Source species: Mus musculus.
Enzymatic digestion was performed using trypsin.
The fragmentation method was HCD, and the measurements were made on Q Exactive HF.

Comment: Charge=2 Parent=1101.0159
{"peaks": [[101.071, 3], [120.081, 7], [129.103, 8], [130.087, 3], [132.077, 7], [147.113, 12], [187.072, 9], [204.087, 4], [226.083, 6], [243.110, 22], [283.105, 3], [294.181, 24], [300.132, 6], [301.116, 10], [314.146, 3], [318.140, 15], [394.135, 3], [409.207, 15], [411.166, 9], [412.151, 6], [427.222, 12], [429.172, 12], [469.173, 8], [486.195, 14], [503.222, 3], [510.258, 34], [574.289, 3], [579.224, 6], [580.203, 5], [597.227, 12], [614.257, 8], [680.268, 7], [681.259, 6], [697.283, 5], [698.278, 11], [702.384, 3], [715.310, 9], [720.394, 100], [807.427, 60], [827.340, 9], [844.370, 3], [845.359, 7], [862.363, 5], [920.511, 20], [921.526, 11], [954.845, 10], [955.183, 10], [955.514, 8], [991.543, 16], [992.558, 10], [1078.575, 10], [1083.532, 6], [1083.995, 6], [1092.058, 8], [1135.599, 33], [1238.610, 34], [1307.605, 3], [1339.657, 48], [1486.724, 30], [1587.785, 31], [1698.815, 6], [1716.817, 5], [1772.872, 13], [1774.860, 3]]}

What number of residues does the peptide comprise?
Residue count: 21.

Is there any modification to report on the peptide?
Modifications to report: none.

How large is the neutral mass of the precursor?
2200.017 Da, where the mass equals 2 times (m/z − 1.00728).

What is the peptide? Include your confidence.
GENQGQTFTCGSALSPITDFK, near certain

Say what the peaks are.
101.071 → Imm-Q
120.081 → Imm-F
129.103 → y1-H2O
130.087 → y1-NH3
147.113 → y1
187.072 → b2
243.110 → internal NQ
283.105 → b3-H2O
294.181 → y2
300.132 → internal NQG
301.116 → b3
314.146 → internal QGQ
409.207 → y3
411.166 → b4-H2O
412.151 → b4-NH3
427.222 → internal PITD
429.172 → b4
469.173 → b5-NH3
486.195 → b5
510.258 → y4
574.289 → internal PITDF
597.227 → b6-NH3
614.257 → b6
697.283 → b7-H2O
698.278 → b7-NH3
702.384 → y6-H2O
715.310 → b7
720.394 → y6
807.427 → y7
844.370 → b8-H2O
862.363 → b8
920.511 → y8
991.543 → y9
1078.575 → y10
1135.599 → y11
1238.610 → y12
1339.657 → y13
1486.724 → y14
1587.785 → y15
1698.815 → y16-NH3
1772.872 → y17

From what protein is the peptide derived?
A-type potassium channel modulatory protein DPP6 (Dpp6, Q9Z218), residues 665 to 685.

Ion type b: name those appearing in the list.
b2, b3, b4, b5, b6, b7 and b8.

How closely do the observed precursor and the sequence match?
Calc. m/z 1101.0126, error +3.0 ppm.